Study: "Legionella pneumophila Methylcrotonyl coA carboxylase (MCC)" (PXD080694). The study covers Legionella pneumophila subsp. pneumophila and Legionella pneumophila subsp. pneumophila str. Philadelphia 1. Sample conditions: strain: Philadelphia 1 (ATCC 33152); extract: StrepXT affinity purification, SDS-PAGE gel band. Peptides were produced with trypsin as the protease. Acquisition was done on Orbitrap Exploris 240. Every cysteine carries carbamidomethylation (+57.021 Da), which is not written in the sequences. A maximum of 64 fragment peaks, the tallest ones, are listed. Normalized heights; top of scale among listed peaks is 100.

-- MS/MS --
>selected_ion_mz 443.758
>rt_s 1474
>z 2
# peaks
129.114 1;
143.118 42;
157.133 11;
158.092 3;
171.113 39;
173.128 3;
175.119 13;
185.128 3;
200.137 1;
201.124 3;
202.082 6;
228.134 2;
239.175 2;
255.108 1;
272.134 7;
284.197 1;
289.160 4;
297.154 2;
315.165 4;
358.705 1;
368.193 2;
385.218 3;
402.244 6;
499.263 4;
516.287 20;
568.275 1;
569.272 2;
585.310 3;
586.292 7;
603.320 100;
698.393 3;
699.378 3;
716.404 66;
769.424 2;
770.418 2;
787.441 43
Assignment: VAISNLNR (almost certain, 99%)
Mods: none; Theoretical neutral mass: 885.5032 Da; Bonds covered: 7 of 7; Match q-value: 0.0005; Species: Legionella pneumophila; Neutral mass: 885.501 Da
Peak assignments: 603.320 -> y(5); 716.404 -> y(6); 787.441 -> y(7); 143.118 -> a(2); 171.113 -> b(2); 516.287 -> y(4); 175.119 -> y(1); 157.133 -> internal-AI-CO; 586.292 -> y(5)-NH3; 272.134 -> y(2)-NH3; 402.244 -> y(3); 202.082 -> internal-SN; 289.160 -> y(2); 315.165 -> internal-ISN; 499.263 -> y(4)-NH3; 201.124 -> internal-IS; 699.378 -> y(6)-NH3; 173.128 -> internal-IS-CO; 698.393 -> y(6)-H2O; 385.218 -> y(3)-NH3; 185.128 -> internal-AI; 585.310 -> y(5)-H2O; 158.092 -> y(1)-NH3; 770.418 -> y(7)-NH3; 769.424 -> y(7)-H2O; 297.154 -> internal-ISN-H2O; 228.134 -> internal-NL; 358.705 -> y(6)++; 284.197 -> b(3); 200.137 -> internal-NL-CO; 129.114 -> imm. R